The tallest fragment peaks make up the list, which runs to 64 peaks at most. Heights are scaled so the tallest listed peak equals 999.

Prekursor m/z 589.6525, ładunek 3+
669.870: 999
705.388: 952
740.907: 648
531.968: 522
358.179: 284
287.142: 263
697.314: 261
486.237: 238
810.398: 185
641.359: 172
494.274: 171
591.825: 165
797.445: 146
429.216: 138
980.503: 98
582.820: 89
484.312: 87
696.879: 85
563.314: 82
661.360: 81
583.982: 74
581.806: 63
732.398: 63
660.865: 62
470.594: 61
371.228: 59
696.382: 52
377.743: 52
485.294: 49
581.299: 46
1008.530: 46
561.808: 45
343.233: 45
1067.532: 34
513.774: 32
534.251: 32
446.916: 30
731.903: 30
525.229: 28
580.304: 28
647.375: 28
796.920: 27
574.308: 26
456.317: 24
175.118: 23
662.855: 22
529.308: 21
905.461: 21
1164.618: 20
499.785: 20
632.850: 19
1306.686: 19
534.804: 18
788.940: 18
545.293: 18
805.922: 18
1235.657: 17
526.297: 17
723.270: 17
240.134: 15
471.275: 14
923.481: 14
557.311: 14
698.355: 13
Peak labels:
y1	175.118
y4	485.294
y6 2+	377.743
y9 2+	534.804
y10 2+	563.314
y11 2+	591.825
y12 2+	641.359
y13 2+	669.870
y14 2+	705.388
y14 3+	470.594
y15 2+	740.907
y15 3+	494.274
y16 2+	797.445
y16 3+	531.968
b2	287.142
b3	358.179
b4	429.216
b5	486.237
b16 2+	796.920
y11-H2O 2+	582.820
y12-NH3 2+	632.850
y13-H2O 2+	660.865
y13-NH3 2+	661.360
y14-H2O 2+	696.382
y14-NH3 2+	696.879
y15-H2O 2+	731.903
y15-NH3 2+	732.398
y16-NH3 2+	788.940
p-NH3 3+	583.982
Ranked matches:
1. (ac)-MLAAGVGGQGERLPGRR, firm
Mods: acetylation on the N-terminus
Chemical formula: C73H127N27O22S
Matched intensity: 79%
Cleavages seen: 11 of 16

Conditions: In terms of species, the sample is from Mus musculus. Sample conditions: strain: mouse embryonic stem cells; material: nuclear extract; treatment: DSSO cross-linking; extract: anti-ARID1A immunoprecipitation, high-pH reversed-phase fractionated. The proteins had been digested by trypsin. How were the spectra acquired? On Orbitrap Fusion Lumos, using CID.